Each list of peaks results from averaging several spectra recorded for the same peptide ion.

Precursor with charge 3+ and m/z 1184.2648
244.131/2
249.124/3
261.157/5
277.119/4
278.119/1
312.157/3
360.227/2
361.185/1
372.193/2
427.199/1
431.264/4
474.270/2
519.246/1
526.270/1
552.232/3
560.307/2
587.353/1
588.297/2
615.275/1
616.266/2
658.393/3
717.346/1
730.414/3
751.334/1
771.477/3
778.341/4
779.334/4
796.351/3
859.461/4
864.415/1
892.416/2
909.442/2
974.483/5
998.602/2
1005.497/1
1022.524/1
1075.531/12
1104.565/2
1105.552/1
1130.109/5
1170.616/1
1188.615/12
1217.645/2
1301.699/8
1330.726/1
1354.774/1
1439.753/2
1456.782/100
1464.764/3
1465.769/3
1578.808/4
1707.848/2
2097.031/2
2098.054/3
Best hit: SAGIN(+0.98)AASPN(+0.98)KELAKEFLENYLLTDEGLEAVNK, 0.85; something unlisted, 0.15
PTMs: deamidation on N5 and deamidation on N10; Formula: C156H248N38O56; Calculated monoisotopic mass: 3549.7726 Da; Bonds covered: 14 of 32; Order not shown by the fragments: S1-K15, E16-L18, G27-L28, N32-K33
Interpreted peaks:
| m/z | ion |
|---|---|
| 244.131 | y2-NH3 |
| 261.157 | y2 |
| 360.227 | y3 |
| 431.264 | y4 |
| 519.246 | internal-EFLE |
| 560.307 | y5 |
| 730.414 | y7 |
| 859.461 | y8 |
| 974.483 | y9 |
| 1075.531 | y10 |
| 1104.565 | y19-NH3^2+ |
| 1188.615 | y11 |
| 1301.699 | y12 |
| 1464.764 | y13 |
| 1465.769 | y13 M+1 |
| 1578.808 | y14 |
| 1707.848 | y15 |
| 2097.031 | y18 |
| 2098.054 | y18 M+1 |

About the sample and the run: The sample derives from Escherichia coli. Fragmentation by HCD.